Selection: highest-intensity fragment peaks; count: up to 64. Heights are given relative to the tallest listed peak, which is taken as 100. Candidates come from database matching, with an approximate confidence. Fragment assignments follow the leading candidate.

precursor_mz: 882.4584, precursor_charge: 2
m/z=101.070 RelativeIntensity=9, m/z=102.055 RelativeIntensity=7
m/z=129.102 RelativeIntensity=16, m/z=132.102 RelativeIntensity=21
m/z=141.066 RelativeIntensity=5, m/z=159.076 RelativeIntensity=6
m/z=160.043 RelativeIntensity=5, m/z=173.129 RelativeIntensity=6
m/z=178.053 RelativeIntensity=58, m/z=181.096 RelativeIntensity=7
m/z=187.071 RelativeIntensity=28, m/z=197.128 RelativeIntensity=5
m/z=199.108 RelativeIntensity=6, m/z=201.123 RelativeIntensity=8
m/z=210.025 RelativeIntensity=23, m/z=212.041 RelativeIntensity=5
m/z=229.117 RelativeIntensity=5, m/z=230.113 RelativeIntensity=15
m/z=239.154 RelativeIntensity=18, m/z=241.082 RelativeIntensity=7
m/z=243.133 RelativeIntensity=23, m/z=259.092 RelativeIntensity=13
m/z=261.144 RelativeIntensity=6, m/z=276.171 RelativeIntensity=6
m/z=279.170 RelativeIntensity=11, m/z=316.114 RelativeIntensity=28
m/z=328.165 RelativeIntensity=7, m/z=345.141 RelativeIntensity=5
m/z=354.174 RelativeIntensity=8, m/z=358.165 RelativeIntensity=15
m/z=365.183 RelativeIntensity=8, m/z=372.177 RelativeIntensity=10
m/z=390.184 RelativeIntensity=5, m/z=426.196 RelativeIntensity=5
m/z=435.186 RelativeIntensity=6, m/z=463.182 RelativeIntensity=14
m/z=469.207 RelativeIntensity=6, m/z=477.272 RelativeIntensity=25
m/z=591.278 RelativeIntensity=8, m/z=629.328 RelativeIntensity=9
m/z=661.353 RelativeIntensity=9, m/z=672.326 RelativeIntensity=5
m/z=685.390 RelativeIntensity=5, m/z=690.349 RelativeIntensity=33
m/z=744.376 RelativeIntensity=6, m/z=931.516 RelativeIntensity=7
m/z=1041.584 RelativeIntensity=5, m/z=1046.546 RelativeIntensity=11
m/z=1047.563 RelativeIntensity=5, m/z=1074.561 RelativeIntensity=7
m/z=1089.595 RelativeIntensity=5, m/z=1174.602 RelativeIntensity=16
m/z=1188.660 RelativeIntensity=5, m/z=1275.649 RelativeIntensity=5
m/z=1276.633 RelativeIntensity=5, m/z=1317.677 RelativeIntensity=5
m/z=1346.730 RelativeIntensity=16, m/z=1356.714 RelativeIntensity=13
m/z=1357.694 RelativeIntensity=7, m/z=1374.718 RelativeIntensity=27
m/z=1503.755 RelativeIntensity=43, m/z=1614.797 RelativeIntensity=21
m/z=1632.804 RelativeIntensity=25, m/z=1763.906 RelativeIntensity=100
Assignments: 101.070 = imm(Q); 102.055 = imm(E); 132.102 = y1; 159.076 = a2; 173.129 = int(TV-CO); 187.071 = b2; 201.123 = int(TV); 229.117 = int(ID); 230.113 = int(QT); 241.082 = int(EE-H2O); 243.133 = y2-H2O; 259.092 = int(EE); 261.144 = y2; 276.171 = int(FK); 316.114 = b3; 345.141 = int(DQT); 372.177 = y3-H2O; 390.184 = y3; 435.186 = a4; 463.182 = b4; 591.278 = b5; 629.328 = b11-H2O^2+; 672.326 = b6-H2O; 690.349 = b6; 931.516 = b8; 1046.546 = b9; 1074.561 = y9; 1174.602 = b10; 1275.649 = b11; 1346.730 = a12; 1356.714 = b12-H2O; 1357.694 = b12-NH3; 1374.718 = b12; 1503.755 = b13; 1614.797 = b14-H2O; 1632.804 = b14; 1763.906 = p
Likeliest peptide: ADEFKVKIDQTVEEL (prob. 99%)
PTMs: none
Theoretical neutral mass: 1762.8989 Da
Matched intensity: 67%
Backbone bonds with an ion: 12 of 14
Protein: Apolipoprotein A-IV (APOA4, P06727)
Residues: 205-219
Measured neutral mass: 1762.902 Da
Residues the ladder does not order: A1-D2, K7-I8

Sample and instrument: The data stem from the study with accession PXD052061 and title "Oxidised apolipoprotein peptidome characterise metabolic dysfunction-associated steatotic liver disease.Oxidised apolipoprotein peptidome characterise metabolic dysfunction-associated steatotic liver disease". The sample derives from Homo sapiens. Measurement was carried out with no protease digestion. Acquired on Q Exactive.